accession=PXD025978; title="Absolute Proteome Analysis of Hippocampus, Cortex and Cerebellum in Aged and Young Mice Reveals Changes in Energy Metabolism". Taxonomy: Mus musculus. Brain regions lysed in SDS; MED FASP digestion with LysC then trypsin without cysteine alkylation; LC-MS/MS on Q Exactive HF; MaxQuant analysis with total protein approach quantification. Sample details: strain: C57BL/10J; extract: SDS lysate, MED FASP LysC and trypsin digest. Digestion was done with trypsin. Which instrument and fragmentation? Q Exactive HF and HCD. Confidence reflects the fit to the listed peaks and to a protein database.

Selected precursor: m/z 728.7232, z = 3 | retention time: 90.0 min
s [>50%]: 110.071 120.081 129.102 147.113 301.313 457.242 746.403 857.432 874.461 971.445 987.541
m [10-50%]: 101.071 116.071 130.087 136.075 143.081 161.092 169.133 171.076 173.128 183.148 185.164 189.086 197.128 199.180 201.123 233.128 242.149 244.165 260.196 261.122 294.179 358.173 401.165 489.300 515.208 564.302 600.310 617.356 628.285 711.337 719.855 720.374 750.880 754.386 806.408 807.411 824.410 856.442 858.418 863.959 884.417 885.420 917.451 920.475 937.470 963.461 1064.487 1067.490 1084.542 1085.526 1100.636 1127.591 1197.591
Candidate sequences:
  PYPVPTSDNILIQEQTQLK [secure]
Chemical formula: C98H158N24O32 | Error: +0.2 ppm | Intensity explained: 57% | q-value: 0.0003 | Precursor neutral mass: 2183.148 Da
Assigned peaks: 101.071 immonium Q | 129.102 y1-18 | 130.087 y1-17 | 136.075 immonium Y | 147.113 y1 | 161.092 internal TS-28 | 169.133 internal PV-28 | 171.076 internal TS-18 | 189.086 internal TS | 197.128 internal PV | 233.128 a2 | 242.149 internal IQ | 260.196 y2 | 261.122 b2 | 294.179 internal PVP | 358.173 b3 | 401.165 internal PTSD | 457.242 b4 | 489.300 y4 | 515.208 internal PTSDN | 617.356 y5 | 746.403 y6 | 807.411 y14-17(2+) | 856.442 y7-18 | 857.432 y7-17 | 874.461 y7 | 971.445 b9 | 987.541 y8 | 1067.490 b10-17 | 1084.542 b10 | 1100.636 y9